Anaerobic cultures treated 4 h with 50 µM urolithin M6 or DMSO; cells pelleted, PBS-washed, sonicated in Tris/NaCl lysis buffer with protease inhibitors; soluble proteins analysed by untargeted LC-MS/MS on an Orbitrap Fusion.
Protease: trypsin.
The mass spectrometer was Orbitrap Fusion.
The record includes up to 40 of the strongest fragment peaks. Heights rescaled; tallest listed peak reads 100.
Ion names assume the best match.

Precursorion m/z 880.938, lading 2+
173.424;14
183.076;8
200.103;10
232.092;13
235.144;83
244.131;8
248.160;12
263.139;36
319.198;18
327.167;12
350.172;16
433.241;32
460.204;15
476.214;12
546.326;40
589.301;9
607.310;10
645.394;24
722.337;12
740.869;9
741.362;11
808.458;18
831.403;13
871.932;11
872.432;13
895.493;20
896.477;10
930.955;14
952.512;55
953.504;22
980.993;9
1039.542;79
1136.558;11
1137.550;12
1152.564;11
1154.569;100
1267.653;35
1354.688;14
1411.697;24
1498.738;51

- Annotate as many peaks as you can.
  232.09: int SGS
235.14: a2+
248.16: y2+
263.14: b2+
319.20: y3+
350.17: b3+
433.24: y4+
476.21: b5-H2O+
546.33: y5+
589.30: b6-H2O+
607.31: b6+
645.39: y6+
722.34: b7+
740.87: y15-H2O++
741.36: y15-NH3++
808.46: y7+
831.40: y16++
871.93: precursor-H2O++
872.43: precursor-NH3++
895.49: y8+
952.51: y9+
1039.54: y10+
1136.56: y11-H2O+
1137.55: y11-NH3+
1154.57: y11+
1267.65: y12+
1354.69: y13+
1411.70: y14+
1498.74: y15+

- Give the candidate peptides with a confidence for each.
  VYSGSLN[Deamidated]SGSYVLNATK
Conf.: almost certain
Alternatives: n/a

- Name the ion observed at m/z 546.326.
  Peak at m/z 546.326, assigned y5+: the last 5 residues (LNATK), charge 1+.

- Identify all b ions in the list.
  b2, b3, b6 and b7.